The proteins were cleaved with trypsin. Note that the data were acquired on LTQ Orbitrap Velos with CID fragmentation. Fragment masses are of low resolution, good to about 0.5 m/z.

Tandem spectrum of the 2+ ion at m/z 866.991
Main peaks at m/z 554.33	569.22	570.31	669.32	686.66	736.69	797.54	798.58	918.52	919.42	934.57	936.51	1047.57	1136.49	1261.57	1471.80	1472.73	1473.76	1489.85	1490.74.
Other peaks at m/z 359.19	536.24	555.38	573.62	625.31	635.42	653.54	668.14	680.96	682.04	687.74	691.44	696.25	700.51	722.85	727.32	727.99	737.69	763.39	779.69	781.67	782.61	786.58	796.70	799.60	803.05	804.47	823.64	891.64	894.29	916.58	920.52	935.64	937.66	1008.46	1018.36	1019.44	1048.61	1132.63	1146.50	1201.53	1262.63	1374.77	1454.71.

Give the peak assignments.
359.19 b3+, 569.22 b5-H2O+, 570.31 b5-NH3+, 625.31 y6-H2O+, 669.32 b6-NH3+, 700.51 y7+, 779.69 y8-H2O+, 797.54 y8+, 798.58 y8+ iso1, 803.05 y15++, 916.58 y9-H2O+, 918.52 b8-H2O+, 919.42 b8-NH3+, 920.52 b8-NH3+ iso1, 934.57 y9+, 935.64 y9+ iso1, 936.51 b8+, 937.66 b8+ iso1, 1047.57 y10+, 1048.61 y10+ iso1, 1146.50 y11+, 1201.53 b11-NH3+, 1261.57 y12+, 1262.63 y12+ iso1, 1374.77 y13+, 1471.80 b14-H2O+, 1472.73 b14-NH3+, 1489.85 b14+, 1490.74 b14+ iso1

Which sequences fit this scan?
QMVIDVLHPGKATVPK
Probability correct: 99%

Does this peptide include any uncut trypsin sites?
The number of missed sites is 1: after K11.

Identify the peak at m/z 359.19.
Peak m/z 359.19 -> b3+: the first 3 residues (QMV), charge 1+.

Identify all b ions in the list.
b3, b8 and b14.